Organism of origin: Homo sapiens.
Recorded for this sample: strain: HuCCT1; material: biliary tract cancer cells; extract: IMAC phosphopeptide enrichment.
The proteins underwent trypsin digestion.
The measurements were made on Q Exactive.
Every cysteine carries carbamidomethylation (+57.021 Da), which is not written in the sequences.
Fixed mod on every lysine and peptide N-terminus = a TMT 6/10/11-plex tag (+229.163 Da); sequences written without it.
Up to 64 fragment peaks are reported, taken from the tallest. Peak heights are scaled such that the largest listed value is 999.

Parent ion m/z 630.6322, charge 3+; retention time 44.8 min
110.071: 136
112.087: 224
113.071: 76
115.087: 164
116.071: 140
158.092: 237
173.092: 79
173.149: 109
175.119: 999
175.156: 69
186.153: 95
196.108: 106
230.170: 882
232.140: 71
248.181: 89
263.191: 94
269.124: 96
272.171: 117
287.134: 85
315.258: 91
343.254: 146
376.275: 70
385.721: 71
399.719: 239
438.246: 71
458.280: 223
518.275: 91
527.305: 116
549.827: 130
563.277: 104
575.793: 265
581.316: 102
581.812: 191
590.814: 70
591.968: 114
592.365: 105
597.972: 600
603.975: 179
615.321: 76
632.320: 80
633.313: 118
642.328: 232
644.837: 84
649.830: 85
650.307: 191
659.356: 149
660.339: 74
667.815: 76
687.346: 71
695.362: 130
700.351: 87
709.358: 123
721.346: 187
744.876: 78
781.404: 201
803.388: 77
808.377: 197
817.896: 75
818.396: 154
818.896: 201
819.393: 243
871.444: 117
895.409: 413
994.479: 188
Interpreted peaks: [(175.119, "y1 +R"), (563.277, "y5"), (650.307, "y6 +S"), (721.346, "y7 +A"), (808.377, "y8 +S"), (895.409, "y9 +S"), (994.479, "y10 +V"), (575.793, "y11++ +R"), (633.313, "y12++ +D"), (343.254, "b1 +L"), (458.280, "b2 +D"), (158.092, "y1-NH3"), (287.134, "y2-NH3"), (667.815, "y13-H3PO4++"), (527.305, "b3-H3PO4"), (642.328, "b4-H3PO4"), (399.719, "b5-H3PO4++"), (615.321, "b10-H3PO4++"), (709.358, "b12-H3PO4++"), (744.876, "b13-H3PO4++"), (315.258, "a1"), (597.972, "precursor-H3PO4+++"), (173.092, "internal TA"), (112.087, "imm R-NH3"), (230.170, "tag ion")]
Ranking: {"LDS(+79.97)DRVSSASSTAER": "confident, 99%"}
Calculated mass: 1888.8731 Da
Mass error: +0.9 ppm
Intensity explained: 59%
Cleavages seen: 11 of 14
Protein match: Afadin (AFDN, P55196)
Neutral mass: 1888.875 Da
Stretches of unproven order: S11-E14